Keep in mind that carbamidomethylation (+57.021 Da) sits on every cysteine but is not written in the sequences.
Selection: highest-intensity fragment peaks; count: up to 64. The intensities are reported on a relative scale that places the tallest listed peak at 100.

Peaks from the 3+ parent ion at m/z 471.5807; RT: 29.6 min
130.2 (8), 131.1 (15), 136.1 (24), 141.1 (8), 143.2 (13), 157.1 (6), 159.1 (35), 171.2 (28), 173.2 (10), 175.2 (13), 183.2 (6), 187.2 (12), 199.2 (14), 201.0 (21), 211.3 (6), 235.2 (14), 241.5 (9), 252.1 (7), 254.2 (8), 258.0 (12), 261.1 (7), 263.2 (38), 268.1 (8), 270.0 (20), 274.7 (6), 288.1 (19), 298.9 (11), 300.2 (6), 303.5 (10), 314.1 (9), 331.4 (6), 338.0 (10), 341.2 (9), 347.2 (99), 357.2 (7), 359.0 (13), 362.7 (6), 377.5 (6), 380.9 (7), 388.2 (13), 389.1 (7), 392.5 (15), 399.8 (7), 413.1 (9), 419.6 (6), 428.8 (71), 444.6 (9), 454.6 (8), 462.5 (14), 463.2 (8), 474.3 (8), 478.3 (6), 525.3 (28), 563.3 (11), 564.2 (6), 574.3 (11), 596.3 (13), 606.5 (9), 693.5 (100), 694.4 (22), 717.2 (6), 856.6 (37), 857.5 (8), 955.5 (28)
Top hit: TGEAVVYPAHGVGR
ID confidence: 0.99
Lower-ranked matches: nothing close
Mods: none
Mass error: -0.4 ppm
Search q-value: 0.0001
Precursor neutral mass: 1411.720 Da
Fragment ions: a2 at 131.1, imm Y at 136.1, b2-H2O at 141.1, y1-H2O at 157.1, b2 at 159.1, y1 at 175.2, y5 2+ at 263.2, b3 at 288.1, y6 2+ at 298.9, y3-NH3 at 314.1, y3 at 331.4, b4-H2O at 341.2, y7 2+ at 347.2, b4 at 359.0, y4 at 388.2, y8 2+ at 428.8, b9 2+ at 444.6, y9 2+ at 478.3, y5 at 525.3, y11 2+ at 563.3, y6 at 596.3, y7 at 693.5, y7 13C at 694.4, y8 at 856.6, y8 13C at 857.5, y9 at 955.5

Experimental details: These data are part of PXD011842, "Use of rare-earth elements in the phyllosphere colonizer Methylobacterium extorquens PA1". Organism of origin: Methylorubrum extorquens PA1. Digestion protease: trypsin. MS2 spectra: HCD, acquired on Orbitrap Fusion. The fragment scans are low resolution (about ±0.5 m/z).